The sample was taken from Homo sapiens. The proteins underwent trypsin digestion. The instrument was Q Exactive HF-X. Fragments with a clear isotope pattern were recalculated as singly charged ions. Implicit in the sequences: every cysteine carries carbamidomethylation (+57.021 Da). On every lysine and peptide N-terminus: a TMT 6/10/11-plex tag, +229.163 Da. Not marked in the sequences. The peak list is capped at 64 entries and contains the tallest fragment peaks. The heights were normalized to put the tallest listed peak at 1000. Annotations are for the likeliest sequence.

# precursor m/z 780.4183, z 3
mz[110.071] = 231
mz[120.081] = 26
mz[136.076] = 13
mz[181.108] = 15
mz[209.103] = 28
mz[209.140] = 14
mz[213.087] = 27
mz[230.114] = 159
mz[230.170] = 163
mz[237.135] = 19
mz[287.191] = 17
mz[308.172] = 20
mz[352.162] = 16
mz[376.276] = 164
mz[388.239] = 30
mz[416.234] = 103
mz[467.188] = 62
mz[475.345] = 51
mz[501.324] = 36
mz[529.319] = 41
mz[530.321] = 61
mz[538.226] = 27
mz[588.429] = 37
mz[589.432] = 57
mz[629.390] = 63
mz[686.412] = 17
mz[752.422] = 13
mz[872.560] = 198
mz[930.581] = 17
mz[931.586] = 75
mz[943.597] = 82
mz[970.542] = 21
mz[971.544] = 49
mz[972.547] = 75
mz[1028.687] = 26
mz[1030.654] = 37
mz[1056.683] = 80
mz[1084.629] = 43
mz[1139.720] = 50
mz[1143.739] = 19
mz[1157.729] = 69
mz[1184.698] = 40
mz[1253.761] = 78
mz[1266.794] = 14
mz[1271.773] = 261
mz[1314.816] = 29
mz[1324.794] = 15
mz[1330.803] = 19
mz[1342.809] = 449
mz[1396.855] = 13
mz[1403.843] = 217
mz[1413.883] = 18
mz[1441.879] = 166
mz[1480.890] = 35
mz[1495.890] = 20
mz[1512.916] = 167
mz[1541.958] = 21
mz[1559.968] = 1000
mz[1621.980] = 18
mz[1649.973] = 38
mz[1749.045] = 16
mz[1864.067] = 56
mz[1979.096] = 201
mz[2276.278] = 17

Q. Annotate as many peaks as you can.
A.
| m/z | ion |
|---|---|
| 110.071 | imm. H |
| 181.108 | internal-AH-CO |
| 209.103 | internal-AH |
| 209.140 | internal-HV-CO |
| 213.087 | y2-NH3 |
| 230.114 | y2 |
| 230.170 | whole tag |
| 237.135 | internal-HV |
| 308.172 | internal-VAH |
| 352.162 | internal-HVD |
| 467.188 | internal-HVDD |
| 872.560 | b4 |
| 943.597 | b5 |
| 1028.687 | a6 |
| 1056.683 | b6 |
| 1139.720 | b7-H2O |
| 1157.729 | b7 |
| 1253.761 | b8-H2O |
| 1271.773 | b8 |
| 1314.816 | a9 |
| 1324.794 | b9-H2O |
| 1342.809 | b9 |
| 1413.883 | a10 |
| 1441.879 | b10 |
| 1495.890 | b11-NH3 |
| 1512.916 | b11 |
| 1621.980 | a12 |
| 1649.973 | b12 |
| 1749.045 | b13 |
| 1864.067 | b14 |
| 1979.096 | b15 |

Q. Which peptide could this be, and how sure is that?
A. KVADALTNAVAHVDDMPN
Posterior probability: 99%

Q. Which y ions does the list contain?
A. y2.